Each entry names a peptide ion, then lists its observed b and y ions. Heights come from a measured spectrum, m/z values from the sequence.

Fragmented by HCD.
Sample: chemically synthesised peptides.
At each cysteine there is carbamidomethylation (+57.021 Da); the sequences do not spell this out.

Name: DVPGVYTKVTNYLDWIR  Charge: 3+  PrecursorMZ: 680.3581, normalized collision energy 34
175.119   999 "y1+" | 215.103   217 "b2+" | 288.203   200 "y2+" | 474.282   588 "y3+" | 589.309   689 "y4+"
654.359   236 "y10++" | 702.393   613 "y5+" | 704.883   290 "y11++" | 786.414   410 "y12++" | 835.949   189 "y13++"
864.459   541 "y14++" | 865.457   392 "y6+" | 912.986   411 "y15++" | 979.500   636 "y7+" | 1080.547   584 "y8+"
1179.616   417 "y9+" | 1408.758   115 "y11+"

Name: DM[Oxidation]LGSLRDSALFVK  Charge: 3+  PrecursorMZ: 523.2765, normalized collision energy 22
147.113   26 "y1+" | 246.181   11 "y2+" | 263.070   337 "b2+" | 376.154   67 "b3+" | 393.250   21 "y3+"
395.200   9 "b7++" | 433.175   6 "b4+" | 468.269   11 "y8++" | 506.334   7 "y4+" | 524.811   30 "y9++"
568.327   67 "y10++" | 577.371   7 "y5+" | 588.290   6 "b11++" | 596.838   764 "y11++" | 653.380   999 "y12++"
661.824   3 "b12++" | 664.403   7 "y6+" | 711.358   3 "b13++" | 726.898   9 "y13++" | 779.430   8 "y7+"
1175.573   2 "b11+"

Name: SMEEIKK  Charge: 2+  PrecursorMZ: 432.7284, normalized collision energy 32
147.113   195 "y1+" | 219.080   292 "b2+" | 275.208   336 "y2+" | 323.692   14 "y5++" | 348.122   75 "b3+"
388.292   219 "y3+" | 389.212   159 "y6++" | 477.165   77 "b4+" | 517.334   231 "y4+" | 590.249   7 "b5+"
646.377   999 "y5+" | 718.344   2 "b6+" | 777.417   109 "y6+"

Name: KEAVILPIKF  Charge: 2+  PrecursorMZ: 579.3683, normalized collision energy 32
166.086   148 "y1+" | 258.145   133 "b2+" | 294.181   985 "y2+" | 327.713   35 "b6++" | 329.182   81 "b3+"
376.239   51 "b7++" | 407.265   28 "y3+" | 428.250   156 "b4+" | 496.829   7 "b9++" | 504.318   632 "y4+"
541.334   380 "b5+" | 617.402   222 "y5+" | 654.419   999 "b6+" | 730.486   136 "y6+" | 751.471   320 "b7+"
829.555   92 "y7+" | 864.555   879 "b8+" | 900.592   331 "y8+" | 992.650   14 "b9+" | 1029.634   206 "y9+"

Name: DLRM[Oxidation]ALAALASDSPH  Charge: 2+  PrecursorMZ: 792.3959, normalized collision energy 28
156.077   283 "y1+" | 229.118   15 "b2+" | 253.130   999 "y2+" | 340.162   273 "y3+" | 385.219   38 "b3+"
394.210   8 "b7++" | 429.729   47 "b8++" | 455.188   66 "y4+" | 486.271   81 "b9++" | 521.789   79 "b10++"
532.255   12 "b4+" | 542.221   182 "y5+" | 565.305   18 "b11++" | 603.292   16 "b5+" | 613.258   183 "y6+"
622.819   14 "b12++" | 666.335   41 "b13++" | 678.340   33 "y13++" | 714.861   18 "b14++" | 716.376   55 "b6+"
726.342   92 "y7+" | 734.882   752 "y14++" | 787.413   84 "b7+" | 797.379   88 "y8+" | 858.450   117 "b8+"
868.416   60 "y9+" | 971.534   125 "b9+" | 981.500   22 "y10+" | 1042.571   120 "b10+" | 1052.537   9 "y11+"
1129.603   59 "b11+" | 1199.573   15 "y12+" | 1244.630   224 "b12+" | 1331.662   350 "b13+" | 1428.715   15 "b14+"

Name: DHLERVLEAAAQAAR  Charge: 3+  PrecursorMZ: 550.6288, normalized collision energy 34
175.119   151 "y1+" | 223.130   15 "y4++" | 246.156   35 "y2+" | 253.093   776 "b2+" | 258.648   31 "y5++"
294.167   19 "y6++" | 317.193   132 "y3+" | 326.164   135 "b5++" | 329.685   12 "y7++" | 366.177   100 "b3+"
375.698   146 "b6++" | 432.240   125 "b7++" | 445.252   191 "y4+" | 450.749   4 "y9++" | 495.220   15 "b4+"
496.762   289 "b8++" | 516.289   320 "y5+" | 532.280   296 "b9++" | 567.799   108 "b10++" | 578.333   91 "y11++"
587.326   226 "y6+" | 603.317   36 "b11++" | 642.855   399 "y12++" | 651.321   20 "b5+" | 658.363   212 "y7+"
667.347   14 "b12++" | 699.397   999 "y13++" | 702.865   8 "b13++" | 738.384   4 "b14++" | 750.389   43 "b6+"
767.926   7 "y14++" | 787.406   120 "y8+" | 863.473   20 "b7+" | 900.490   32 "y9+" | 992.516   32 "b8+"
999.558   14 "y10+" | 1063.553   20 "b9+" | 1134.590   10 "b10+" | 1205.627   10 "b11+"

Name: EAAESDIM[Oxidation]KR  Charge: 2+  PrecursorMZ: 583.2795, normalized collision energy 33
175.119   248 "y1+" | 201.087   810 "b2+" | 272.124   211 "b3+" | 303.214   104 "y2+" | 339.684   12 "y5++"
383.200   204 "y6++" | 401.167   55 "b4+" | 447.721   159 "y7++" | 450.249   159 "y3+" | 483.240   469 "y8++"
518.758   253 "y9++" | 563.333   325 "y4+" | 603.226   20 "b6+" | 678.360   309 "y5+" | 765.392   999 "y6+"
894.435   498 "y7+" | 965.472   454 "y8+" | 1036.509   28 "y9+"

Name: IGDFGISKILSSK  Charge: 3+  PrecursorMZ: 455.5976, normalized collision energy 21
147.113   4 "y1+" | 171.113   34 "b2+" | 234.145   4 "y2+" | 274.176   2 "y5++" | 286.140   9 "b3+"
321.177   9 "y3+" | 381.740   8 "y7++" | 433.208   2 "b4+" | 434.261   11 "y4+" | 438.282   3 "y8++"
466.266   2 "b9++" | 466.792   25 "y9++" | 490.230   10 "b5+" | 540.327   66 "y10++" | 547.345   8 "y5+"
597.840   166 "y11++" | 603.314   3 "b6+" | 626.351   999 "y12++" | 675.440   4 "y6+" | 690.346   1 "b7+"
762.472   18 "y7+" | 818.441   5 "b8+" | 875.556   3 "y8+" | 931.525   4 "b9+" | 932.578   6 "y9+"

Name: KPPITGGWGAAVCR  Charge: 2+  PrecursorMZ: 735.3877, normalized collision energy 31
175.119   44 "y1+" | 226.155   74 "b2+" | 434.218   9 "y3+" | 436.292   10 "b4+" | 537.340   8 "b5+"
622.814   87 "y12++" | 633.314   43 "y6+" | 671.340   999 "y13++" | 819.393   24 "y7+" | 837.462   9 "b8+"
876.414   38 "y8+" | 933.436   75 "y9+" | 1034.484   139 "y10+" | 1036.557   9 "b11+" | 1147.568   48 "y11+"
1244.620   323 "y12+" | 1341.673   43 "y13+"

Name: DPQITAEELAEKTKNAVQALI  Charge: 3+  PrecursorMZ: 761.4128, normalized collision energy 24
132.102   161 "y1+" | 213.087   78 "b2+" | 245.186   240 "y2+" | 341.146   295 "b3+" | 444.282   68 "y4+"
454.230   344 "b4+" | 864.481   160 "y16++" | 884.400   130 "b8+" | 915.004   999 "y17++" | 971.546   346 "y18++"
984.008   105 "b18++" | 1019.526   338 "b19++" | 1035.576   157 "y19++" | 1076.068   120 "b20++"

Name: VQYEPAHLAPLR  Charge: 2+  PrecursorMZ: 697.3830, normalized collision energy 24
175.119   70 "y1+" | 228.134   651 "b2+" | 353.722   13 "y6++" | 385.256   208 "y3+" | 391.198   186 "b3+"
437.767   259 "y8++" | 456.293   195 "y4+" | 502.288   61 "y9++" | 520.240   263 "b4+" | 569.377   111 "y5+"
583.819   468 "y10++" | 647.849   225 "y11++" | 706.436   112 "y6+" | 777.473   44 "y7+" | 825.389   77 "b7+"
874.526   999 "y8+" | 938.473   132 "b8+" | 1003.568   214 "y9+" | 1009.510   140 "b9+" | 1166.632   676 "y10+"
1219.647   45 "b11+"

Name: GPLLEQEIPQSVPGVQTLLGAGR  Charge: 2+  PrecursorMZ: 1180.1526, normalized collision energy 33
155.081   29 "b2+" | 175.119   20 "y1+" | 232.140   60 "y2+" | 268.166   190 "b3+" | 303.178   24 "y3+"
360.199   172 "y4+" | 381.250   166 "b4+" | 473.283   87 "y5+" | 510.292   87 "b5+" | 586.367   46 "y6+"
638.351   47 "b6+" | 687.415   69 "y7+" | 740.418   16 "y15++" | 767.393   78 "b7+" | 815.473   90 "y8+"
880.477   147 "b8+" | 971.563   41 "y10+" | 1068.616   999 "y11+" | 1105.589   15 "b10+" | 1167.684   103 "y12+"
1192.621   18 "b11+" | 1254.716   104 "y13+" | 1291.689   37 "b12+" | 1382.775   37 "y14+" | 1479.828   970 "y15+"
1979.056   19 "y19+"

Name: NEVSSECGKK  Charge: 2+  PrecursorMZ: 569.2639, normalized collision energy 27
147.113   67 "y1+" | 244.093   823 "b2+" | 275.208   8 "y2+" | 332.229   29 "y3+" | 343.161   361 "b3+"
398.187   19 "y7++" | 430.193   42 "b4+" | 447.721   166 "y8++" | 492.260   66 "y4+" | 512.242   114 "y9++"
517.225   134 "b5+" | 621.302   45 "y5+" | 708.334   175 "y6+" | 795.367   999 "y7+" | 894.435   778 "y8+"
991.415   24 "b9+" | 1023.478   21 "y9+"